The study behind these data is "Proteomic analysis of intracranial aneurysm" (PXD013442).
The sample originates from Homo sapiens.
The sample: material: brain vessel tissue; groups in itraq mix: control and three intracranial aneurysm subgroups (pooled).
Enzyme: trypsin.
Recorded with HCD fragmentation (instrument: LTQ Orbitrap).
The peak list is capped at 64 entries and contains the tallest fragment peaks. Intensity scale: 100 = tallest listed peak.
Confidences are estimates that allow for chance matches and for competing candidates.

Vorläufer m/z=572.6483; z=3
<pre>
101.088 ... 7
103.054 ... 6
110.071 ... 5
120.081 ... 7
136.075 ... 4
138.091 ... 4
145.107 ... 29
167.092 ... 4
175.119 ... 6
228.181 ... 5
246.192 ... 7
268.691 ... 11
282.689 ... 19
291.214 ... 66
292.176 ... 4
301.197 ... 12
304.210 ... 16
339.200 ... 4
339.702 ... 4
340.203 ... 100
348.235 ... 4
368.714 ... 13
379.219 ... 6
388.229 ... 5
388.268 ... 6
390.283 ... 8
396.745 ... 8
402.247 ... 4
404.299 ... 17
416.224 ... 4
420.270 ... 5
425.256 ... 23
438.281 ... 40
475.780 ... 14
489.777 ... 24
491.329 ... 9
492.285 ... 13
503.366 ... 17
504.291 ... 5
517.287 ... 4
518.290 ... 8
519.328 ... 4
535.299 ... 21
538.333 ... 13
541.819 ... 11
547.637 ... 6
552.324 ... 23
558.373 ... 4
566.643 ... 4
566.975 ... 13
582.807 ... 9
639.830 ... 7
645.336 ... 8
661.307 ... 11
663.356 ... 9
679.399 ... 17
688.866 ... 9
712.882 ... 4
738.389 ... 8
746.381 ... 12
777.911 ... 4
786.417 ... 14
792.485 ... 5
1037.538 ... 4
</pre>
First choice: [+144.1021]-FK[+144.1021]DLGEE[+57.0215]NFK[+144.1021] (confidence 0.75); or [+144.1021]-FK[+144.1021]DLGE[+57.0215]ENFK[+144.1021] (confidence 0.15)
The fragments leave the site open.
Protein match: Albumin (ALB, P02768); Protein's organism: Homo sapiens
Fragment annotation, assuming the first:
b3^2: 340.203
y1: 291.214
y2: 438.281
tag ion: 145.107
b6^2: 489.777
y3: 552.324
b5^2: 425.256
y3-17: 535.299
b2^2: 282.689
b3: 679.399
parent-17^3: 566.975
b7^2: 582.807
y4: 738.389
b4^2: 396.745
b8^2: 639.830
immonium F: 120.081
b4-17^2: 388.229
y2-18: 420.270
b4: 792.485
parent-18^3: 566.643
b1: 292.176
y7: 1037.538
y9^2: 712.882